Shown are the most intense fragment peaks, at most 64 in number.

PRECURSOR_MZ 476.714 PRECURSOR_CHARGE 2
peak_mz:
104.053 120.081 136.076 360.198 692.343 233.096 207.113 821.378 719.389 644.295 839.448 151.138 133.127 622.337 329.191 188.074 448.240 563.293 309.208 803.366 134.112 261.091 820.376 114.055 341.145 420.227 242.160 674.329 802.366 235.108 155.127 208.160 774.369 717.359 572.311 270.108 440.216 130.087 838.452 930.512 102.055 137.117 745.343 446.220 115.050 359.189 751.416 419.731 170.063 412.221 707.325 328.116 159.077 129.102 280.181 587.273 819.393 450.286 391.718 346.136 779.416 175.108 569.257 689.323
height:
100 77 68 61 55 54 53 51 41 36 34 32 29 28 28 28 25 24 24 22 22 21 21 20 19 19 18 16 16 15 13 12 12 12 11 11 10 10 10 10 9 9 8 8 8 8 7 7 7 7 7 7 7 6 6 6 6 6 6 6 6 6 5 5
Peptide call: MEESFSSK[+8.0142] (near certain)
Mods: a heavy SILAC label on K8
Explained intensity: 33%
Backbone bonds with an ion: 6 of 7
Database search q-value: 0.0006
Protein: Lamina-associated polypeptide 2, isoforms beta/gamma (TMPO, P42167)
Species: Homo sapiens
Neutral mass: 951.413 Da
Order not fixed by the main ion series: S4-F5
Fragment annotation:
102.055 immonium E
104.053 immonium M
120.081 immonium F
137.117 y1-18
155.127 y1
233.096 a2
242.160 y2
261.091 b2
329.191 y3
563.293 y5
674.329 y6-18
803.366 y7-18
821.378 y7

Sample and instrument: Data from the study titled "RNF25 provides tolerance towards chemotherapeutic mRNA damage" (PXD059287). The sample is from Homo sapiens. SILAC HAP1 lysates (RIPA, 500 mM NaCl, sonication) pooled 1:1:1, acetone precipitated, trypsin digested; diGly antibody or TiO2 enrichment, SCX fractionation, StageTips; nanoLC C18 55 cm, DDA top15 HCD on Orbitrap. Recorded for this sample: strain: HAP1; material: cells; dose: 5 µM; time: 4 hours; extract: diGly (ubiquitin remnant) peptide enrichment. enzyme=trypsin. Recorded with HCD fragmentation (instrument: Q Exactive Plus).